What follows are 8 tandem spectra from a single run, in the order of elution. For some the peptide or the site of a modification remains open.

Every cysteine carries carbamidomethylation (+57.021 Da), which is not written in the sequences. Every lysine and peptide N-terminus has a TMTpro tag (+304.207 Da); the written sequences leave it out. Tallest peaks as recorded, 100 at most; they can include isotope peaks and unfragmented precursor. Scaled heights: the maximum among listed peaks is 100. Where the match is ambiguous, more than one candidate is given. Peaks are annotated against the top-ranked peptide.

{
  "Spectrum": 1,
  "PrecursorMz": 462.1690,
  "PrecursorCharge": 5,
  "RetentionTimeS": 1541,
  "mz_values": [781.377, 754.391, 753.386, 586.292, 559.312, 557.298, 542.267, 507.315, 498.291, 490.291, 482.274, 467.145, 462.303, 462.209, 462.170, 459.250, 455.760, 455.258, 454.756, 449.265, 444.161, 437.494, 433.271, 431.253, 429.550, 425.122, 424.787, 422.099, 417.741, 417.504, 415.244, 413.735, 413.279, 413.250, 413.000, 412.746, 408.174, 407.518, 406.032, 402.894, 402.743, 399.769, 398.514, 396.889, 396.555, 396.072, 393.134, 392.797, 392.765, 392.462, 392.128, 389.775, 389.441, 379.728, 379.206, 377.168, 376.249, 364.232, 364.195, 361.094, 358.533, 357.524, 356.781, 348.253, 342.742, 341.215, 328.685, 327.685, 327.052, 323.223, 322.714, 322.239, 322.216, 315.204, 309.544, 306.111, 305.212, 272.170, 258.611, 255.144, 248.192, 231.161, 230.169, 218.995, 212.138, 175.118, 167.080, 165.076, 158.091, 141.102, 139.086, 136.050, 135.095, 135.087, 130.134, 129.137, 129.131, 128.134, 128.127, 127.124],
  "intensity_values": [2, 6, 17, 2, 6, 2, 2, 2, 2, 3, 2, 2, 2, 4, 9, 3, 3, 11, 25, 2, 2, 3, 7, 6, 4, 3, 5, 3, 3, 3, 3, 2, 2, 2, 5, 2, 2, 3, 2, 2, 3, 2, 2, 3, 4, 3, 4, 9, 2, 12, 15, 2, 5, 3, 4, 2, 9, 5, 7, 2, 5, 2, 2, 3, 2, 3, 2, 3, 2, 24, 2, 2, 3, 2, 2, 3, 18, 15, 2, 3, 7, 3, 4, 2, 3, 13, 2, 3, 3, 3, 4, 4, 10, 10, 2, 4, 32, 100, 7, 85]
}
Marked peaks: none made
Hits: unknown

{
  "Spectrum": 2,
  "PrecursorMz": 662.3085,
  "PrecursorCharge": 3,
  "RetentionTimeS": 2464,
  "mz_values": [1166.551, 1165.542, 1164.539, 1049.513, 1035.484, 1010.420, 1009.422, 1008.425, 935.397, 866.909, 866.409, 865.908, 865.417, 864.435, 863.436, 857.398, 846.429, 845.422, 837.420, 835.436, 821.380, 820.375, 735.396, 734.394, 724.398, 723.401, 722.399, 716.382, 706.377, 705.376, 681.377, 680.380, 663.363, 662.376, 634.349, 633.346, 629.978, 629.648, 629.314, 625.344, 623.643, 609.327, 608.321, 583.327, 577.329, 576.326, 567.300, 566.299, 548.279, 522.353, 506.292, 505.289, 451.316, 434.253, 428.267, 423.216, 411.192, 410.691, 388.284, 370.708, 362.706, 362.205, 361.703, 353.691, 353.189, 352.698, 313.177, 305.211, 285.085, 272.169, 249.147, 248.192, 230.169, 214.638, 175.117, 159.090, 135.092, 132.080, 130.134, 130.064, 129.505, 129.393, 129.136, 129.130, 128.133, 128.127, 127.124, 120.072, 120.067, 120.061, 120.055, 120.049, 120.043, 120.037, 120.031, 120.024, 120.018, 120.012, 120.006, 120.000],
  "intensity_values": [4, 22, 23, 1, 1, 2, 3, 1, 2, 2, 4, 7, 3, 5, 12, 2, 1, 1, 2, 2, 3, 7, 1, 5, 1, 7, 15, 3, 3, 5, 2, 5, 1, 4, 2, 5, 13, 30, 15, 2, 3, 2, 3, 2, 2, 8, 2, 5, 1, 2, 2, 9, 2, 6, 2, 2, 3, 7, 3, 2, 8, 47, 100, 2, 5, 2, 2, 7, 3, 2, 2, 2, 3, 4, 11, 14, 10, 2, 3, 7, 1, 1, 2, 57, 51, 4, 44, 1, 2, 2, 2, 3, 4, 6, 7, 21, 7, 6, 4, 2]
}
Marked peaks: none made
Hits: no confident match

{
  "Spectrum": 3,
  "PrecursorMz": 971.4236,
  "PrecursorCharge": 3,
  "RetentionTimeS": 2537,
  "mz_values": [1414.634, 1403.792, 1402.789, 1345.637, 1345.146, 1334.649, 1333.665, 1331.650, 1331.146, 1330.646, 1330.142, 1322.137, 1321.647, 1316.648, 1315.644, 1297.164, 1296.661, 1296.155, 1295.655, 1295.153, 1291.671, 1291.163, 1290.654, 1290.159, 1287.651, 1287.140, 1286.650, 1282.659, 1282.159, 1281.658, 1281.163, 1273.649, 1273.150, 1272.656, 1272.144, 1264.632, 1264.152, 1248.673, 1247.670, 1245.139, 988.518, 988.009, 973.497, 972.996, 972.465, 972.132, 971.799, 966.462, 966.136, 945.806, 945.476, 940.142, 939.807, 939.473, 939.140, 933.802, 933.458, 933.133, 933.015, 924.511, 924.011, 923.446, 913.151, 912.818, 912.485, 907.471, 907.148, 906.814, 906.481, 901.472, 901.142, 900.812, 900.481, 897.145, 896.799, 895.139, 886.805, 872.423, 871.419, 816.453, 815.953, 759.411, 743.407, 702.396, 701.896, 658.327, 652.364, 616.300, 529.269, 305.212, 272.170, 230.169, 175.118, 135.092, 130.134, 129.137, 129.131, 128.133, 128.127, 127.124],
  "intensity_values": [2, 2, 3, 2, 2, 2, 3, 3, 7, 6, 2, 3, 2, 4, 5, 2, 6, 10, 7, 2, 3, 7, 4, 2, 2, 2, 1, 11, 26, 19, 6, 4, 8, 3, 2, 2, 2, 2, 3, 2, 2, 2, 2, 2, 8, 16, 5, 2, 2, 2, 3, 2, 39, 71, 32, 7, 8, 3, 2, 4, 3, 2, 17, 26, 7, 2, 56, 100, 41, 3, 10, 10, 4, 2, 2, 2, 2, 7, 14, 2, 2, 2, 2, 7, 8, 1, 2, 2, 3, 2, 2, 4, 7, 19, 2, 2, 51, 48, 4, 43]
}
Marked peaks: none made
Hits: unknown

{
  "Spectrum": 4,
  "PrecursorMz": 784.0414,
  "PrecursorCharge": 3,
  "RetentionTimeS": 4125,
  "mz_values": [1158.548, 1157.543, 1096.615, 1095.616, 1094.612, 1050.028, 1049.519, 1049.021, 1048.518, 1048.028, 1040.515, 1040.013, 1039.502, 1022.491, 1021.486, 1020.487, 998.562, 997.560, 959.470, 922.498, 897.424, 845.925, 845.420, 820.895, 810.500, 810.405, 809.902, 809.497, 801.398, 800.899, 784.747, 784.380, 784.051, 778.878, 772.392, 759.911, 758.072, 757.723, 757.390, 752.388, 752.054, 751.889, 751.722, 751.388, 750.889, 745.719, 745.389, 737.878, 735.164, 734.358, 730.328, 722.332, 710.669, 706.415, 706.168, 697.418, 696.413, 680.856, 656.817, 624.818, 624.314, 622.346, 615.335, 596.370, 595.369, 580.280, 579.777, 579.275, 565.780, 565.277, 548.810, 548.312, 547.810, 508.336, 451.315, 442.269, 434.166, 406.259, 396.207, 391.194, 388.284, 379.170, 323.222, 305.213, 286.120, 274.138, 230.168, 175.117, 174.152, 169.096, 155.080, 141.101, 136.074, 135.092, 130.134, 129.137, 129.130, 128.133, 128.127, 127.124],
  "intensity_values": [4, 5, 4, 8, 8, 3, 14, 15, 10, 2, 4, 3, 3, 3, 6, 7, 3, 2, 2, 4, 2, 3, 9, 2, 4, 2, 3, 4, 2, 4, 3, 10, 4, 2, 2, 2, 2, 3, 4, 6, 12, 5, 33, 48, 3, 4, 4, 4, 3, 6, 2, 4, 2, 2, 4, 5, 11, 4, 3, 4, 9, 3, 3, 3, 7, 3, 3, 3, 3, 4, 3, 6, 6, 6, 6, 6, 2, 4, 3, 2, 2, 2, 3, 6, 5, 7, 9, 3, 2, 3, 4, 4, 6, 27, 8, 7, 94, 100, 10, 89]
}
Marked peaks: none made
Hits: no confident match

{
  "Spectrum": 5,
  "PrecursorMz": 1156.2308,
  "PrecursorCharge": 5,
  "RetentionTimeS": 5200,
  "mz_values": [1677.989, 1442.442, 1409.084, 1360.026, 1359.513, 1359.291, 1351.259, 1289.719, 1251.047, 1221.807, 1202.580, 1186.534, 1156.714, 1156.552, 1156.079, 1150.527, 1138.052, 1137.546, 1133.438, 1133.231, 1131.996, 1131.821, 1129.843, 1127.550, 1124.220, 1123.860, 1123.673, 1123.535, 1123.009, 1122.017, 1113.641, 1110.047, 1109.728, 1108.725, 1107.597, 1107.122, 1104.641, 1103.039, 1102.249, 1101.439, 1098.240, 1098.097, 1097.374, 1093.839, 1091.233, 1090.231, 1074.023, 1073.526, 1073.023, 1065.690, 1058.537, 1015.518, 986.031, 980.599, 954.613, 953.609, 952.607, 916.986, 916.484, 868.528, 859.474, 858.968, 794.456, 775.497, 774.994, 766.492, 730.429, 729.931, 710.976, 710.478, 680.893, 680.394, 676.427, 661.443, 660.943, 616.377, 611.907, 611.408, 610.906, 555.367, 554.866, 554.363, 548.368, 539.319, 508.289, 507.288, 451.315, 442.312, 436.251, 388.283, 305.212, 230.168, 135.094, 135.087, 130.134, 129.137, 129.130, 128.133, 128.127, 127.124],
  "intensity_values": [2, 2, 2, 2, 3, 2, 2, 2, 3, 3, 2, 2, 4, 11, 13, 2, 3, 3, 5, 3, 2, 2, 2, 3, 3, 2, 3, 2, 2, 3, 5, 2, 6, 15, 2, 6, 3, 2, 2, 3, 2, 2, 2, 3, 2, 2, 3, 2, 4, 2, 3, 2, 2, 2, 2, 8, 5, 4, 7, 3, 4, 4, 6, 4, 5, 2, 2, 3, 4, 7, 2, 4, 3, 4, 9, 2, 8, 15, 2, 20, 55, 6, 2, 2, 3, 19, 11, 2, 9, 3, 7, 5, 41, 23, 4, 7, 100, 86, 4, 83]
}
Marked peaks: none made
Hits: not identified

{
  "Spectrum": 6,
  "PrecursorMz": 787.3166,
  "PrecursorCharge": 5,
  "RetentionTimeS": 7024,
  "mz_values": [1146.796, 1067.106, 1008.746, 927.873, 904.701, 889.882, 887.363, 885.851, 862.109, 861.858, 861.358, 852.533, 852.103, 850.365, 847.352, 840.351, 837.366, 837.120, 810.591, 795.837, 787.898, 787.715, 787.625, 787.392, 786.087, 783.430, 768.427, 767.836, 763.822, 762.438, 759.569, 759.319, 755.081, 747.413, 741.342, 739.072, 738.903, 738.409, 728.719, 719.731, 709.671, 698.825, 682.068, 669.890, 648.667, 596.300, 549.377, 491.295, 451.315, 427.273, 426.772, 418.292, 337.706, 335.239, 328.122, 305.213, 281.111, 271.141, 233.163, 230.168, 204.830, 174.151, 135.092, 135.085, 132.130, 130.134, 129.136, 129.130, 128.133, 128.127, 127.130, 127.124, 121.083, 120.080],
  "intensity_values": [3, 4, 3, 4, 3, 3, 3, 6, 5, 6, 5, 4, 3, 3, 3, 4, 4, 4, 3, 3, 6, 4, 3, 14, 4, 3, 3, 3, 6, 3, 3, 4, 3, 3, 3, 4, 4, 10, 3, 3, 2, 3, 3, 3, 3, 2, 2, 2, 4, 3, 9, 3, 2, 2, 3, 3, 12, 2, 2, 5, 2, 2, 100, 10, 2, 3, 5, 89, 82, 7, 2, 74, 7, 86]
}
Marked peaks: none made
Hits: unassigned

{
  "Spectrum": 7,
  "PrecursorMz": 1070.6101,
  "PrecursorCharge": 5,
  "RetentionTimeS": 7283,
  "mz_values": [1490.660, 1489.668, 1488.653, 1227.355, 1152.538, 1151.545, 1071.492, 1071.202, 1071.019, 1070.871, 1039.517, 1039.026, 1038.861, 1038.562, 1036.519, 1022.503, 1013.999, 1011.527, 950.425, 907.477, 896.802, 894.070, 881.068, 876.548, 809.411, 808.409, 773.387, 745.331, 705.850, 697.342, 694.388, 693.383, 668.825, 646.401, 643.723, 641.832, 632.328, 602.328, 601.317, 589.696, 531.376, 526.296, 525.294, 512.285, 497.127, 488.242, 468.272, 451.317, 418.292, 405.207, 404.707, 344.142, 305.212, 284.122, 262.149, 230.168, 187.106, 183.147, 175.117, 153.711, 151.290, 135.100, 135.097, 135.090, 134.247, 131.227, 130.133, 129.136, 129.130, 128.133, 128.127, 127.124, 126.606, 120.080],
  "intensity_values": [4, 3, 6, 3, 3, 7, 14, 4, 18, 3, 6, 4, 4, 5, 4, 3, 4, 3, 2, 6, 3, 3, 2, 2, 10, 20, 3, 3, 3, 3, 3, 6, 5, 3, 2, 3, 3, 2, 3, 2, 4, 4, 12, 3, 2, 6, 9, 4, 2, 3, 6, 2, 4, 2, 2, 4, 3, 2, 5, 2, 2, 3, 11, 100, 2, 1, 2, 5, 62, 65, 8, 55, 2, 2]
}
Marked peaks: none made
Hits: no confident match

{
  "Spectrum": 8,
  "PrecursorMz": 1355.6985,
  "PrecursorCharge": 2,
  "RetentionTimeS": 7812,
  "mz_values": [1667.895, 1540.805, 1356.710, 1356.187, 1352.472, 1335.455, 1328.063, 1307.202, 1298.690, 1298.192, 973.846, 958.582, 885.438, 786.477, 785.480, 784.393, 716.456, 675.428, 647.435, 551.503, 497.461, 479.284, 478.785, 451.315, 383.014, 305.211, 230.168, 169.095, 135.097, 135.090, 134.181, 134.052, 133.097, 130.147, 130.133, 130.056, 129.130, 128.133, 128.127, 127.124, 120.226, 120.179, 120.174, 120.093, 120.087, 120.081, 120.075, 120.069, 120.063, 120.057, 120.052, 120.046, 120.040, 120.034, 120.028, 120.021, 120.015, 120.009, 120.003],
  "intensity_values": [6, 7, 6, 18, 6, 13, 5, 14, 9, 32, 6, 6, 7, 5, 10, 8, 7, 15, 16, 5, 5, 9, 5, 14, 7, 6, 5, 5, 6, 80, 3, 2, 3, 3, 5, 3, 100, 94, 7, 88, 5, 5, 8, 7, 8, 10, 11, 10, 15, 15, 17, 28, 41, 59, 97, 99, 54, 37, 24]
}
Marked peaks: 451.315 = y1, 647.435 = y3, 784.393 = b4, 885.438 = b5, 716.456 = y4-H3PO4, 305.211 = cleaved tag, 127.124 = reporter, 128.127 = reporter, 128.133 = reporter, 129.130 = reporter, 130.133 = reporter, 130.147 = reporter
Hits:
- QMGYTEAIEVIQAASS(+79.97)PVK | moderate

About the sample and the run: Organisms in this study: Homo sapiens and Bos taurus. Experimental condition: strain: Expi293; material: cell line tryptic peptides; treatment: pooled quench conditions; extract: phosphopeptide enriched (Zr IMAC); pooled channels: Tris, hydroxylamine, methylamine quench. Digestion enzyme: trypsin. Spectra from Orbitrap Ascend, fragmentation method HCD.